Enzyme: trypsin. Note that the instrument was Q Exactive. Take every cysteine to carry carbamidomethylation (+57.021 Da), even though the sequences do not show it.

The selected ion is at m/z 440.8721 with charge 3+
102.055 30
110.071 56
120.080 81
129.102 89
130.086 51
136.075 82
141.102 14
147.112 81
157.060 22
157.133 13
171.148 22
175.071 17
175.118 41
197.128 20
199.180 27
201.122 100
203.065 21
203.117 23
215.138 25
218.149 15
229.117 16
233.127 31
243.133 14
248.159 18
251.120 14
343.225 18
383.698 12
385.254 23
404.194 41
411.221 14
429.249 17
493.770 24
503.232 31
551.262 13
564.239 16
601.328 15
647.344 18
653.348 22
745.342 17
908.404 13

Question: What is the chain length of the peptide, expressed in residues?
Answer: A total of 11 residues.

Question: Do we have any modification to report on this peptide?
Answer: No reportable modification.

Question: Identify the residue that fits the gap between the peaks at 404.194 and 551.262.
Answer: Observed difference: 147.068. Matching residue: phenylalanine (F). Residue mass: 147.068.

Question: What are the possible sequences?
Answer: SDIPYGHFPCK
Assignment confidence: almost certain

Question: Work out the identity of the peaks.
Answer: 201.122 internal-DI-28, 129.102 y(1)-18, 136.075 immonium Y, 120.080 immonium F, 147.112 y(1), 110.071 immonium H, 130.086 y(1)-17, 404.194 y(3), 503.232 y(8)^2, 203.065 b(2), 175.071 a(2), 745.342 y(6), 229.117 internal-DI, 551.262 y(4), 908.404 y(7)

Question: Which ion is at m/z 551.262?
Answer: At m/z 551.262 the ion is y(4), which denotes the last 4 residues (FPCK), charge 1+.

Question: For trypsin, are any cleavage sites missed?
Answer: No.

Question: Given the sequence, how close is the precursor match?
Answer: Referenced to the computed m/z of 440.8729, the error is -1.8 ppm.